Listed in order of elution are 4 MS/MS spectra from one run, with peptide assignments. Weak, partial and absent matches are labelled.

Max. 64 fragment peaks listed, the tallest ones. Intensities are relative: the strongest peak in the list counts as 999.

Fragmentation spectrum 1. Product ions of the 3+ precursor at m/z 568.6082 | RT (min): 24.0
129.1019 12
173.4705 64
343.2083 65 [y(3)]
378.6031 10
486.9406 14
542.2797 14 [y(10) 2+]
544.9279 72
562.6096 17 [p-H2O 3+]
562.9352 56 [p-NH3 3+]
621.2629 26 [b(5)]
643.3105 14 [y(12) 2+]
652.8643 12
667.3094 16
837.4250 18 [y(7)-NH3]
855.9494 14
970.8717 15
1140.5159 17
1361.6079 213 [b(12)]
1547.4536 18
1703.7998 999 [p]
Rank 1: RFDSDAASPREEPRA
Probability correct: 60%
Other possibilities: none of these, 40%

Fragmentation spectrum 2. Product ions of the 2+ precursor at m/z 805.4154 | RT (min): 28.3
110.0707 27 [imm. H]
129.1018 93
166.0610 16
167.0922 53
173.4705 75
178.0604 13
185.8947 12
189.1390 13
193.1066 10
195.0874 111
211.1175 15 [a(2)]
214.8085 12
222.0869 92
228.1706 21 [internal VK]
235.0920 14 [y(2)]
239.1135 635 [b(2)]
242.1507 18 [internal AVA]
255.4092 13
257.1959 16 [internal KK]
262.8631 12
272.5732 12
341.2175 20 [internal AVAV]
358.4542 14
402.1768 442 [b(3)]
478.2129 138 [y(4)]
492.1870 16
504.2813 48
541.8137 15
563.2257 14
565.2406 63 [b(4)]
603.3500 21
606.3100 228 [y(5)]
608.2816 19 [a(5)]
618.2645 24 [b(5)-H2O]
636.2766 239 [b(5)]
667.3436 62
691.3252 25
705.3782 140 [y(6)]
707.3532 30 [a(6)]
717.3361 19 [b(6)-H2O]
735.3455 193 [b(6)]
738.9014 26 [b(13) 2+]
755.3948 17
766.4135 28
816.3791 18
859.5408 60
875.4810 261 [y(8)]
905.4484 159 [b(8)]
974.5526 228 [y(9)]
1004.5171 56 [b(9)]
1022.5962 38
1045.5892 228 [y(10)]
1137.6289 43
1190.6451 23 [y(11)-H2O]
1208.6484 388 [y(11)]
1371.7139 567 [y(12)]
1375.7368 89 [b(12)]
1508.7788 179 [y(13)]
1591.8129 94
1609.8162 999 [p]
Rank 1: THYYAVAVVKKDTD
Probability correct: 99%
Formula: C73H112N18O23
Mass error: +0.9 ppm
Organism: Bos taurus

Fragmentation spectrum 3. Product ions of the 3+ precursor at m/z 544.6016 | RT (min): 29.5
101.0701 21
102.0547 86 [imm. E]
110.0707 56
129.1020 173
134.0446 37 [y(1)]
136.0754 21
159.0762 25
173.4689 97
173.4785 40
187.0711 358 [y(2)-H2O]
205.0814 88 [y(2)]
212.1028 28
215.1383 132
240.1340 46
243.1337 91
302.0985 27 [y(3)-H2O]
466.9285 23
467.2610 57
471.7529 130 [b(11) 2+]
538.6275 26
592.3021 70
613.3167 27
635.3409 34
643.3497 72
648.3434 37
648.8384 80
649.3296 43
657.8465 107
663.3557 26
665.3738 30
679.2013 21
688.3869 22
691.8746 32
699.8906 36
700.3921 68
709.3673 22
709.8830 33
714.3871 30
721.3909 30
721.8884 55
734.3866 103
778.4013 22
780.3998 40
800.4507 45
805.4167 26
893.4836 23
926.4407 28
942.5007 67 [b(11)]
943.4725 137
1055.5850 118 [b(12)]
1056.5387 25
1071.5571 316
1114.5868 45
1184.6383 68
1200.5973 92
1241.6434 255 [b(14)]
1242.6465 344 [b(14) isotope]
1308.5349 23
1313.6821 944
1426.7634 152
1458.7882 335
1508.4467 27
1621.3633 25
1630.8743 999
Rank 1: GGKKAEAAASALADADAD
Probability correct: 90%
Formula: C66H110N20O28
Mass error: +1.9 ppm
Organism: Homo sapiens

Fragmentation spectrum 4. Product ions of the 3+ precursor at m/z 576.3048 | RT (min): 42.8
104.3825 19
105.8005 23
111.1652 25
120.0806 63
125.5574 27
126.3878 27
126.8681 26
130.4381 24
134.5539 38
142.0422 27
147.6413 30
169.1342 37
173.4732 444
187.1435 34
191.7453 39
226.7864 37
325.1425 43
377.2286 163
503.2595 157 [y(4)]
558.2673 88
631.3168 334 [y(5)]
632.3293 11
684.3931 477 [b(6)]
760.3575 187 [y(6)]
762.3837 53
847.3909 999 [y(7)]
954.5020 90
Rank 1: VDIKDLPVSEQQERA
Probability correct: 90%
Formula: C73H123N21O27
Mass error: +1.6 ppm
Organism: Homo sapiens

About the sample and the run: Derived from Homo sapiens. Cells lysed, HLA-DQ purified with anti-DQ antibody (SPV-L3), peptides eluted with acetic acid, RP-HPLC fractionated, concatenated fractions analysed by nanoLC on Orbitrap Fusion, data-dependent acquisition. Recorded for this sample: material: B lymphoblastoid cells (EBV-transformed), HLA-DQ8 immunopurified peptides; extract: anti-HLA-DQ immunoaffinity, acid elution. The analysis was done without digesting the sample with a protease. The instrument used was Orbitrap Fusion.